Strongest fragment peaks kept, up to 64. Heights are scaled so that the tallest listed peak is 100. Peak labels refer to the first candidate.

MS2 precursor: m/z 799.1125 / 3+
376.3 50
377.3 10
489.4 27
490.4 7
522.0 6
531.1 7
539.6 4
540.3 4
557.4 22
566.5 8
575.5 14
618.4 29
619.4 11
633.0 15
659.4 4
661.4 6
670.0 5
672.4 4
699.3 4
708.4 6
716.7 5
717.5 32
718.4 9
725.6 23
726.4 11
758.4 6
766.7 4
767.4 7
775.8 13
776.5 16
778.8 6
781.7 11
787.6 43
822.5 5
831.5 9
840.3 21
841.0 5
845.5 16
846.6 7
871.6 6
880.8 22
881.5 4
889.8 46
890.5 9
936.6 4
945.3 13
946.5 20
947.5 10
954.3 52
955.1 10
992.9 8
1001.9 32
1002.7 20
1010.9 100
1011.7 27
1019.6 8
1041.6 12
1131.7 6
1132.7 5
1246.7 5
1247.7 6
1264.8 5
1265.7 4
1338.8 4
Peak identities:
* 376.3 = y1+ +K[+229.1629]
* 489.4 = y2+ +I
* 618.4 = y3+ +E
* 717.5 = y4+ +V
* 845.5 = y5+ +Q
* 946.5 = y6+ +T
* 659.4 = y10++
* 1019.6 = y17++
* 672.4 = b4+
* 575.5 = b9++
* 1264.8 = b10+ +D
* 633.0 = b10++
* 661.4 = b11++ +G
* 725.6 = b12++ +Q
* 775.8 = b13++ +T
* 840.3 = b14++ +Q
* 889.8 = b15++ +V
* 954.3 = b16++ +E
* 1010.9 = b17++ +I
* 566.5 = y8++ or b9-H2O++
* 377.3 = y1+ iso1
* 490.4 = y2+ iso1
* 619.4 = y3+ iso1
* 718.4 = y4+ iso1
* 846.6 = y5+ iso1
* 947.5 = y6+ iso1
* 1265.7 = b10+ iso1
Best hit: [+229.1629]-KSQVFSTAADGQTQVEIK[+229.1629], probability 0.50; else K[+229.1629]SQVFSTAADGQTQVEIK[+229.1629], probability 0.45
The site of the modification is ambiguous.
Species: Homo sapiens

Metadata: The material is from Homo sapiens. The sample: strain: SH-SY5Y; material: cell lysate; extract: streptavidin enrichment of probe-labelled proteins. Digest: trypsin. Setup: Orbitrap Fusion Lumos, CID. The fragment scans are low resolution (about ±0.5 m/z).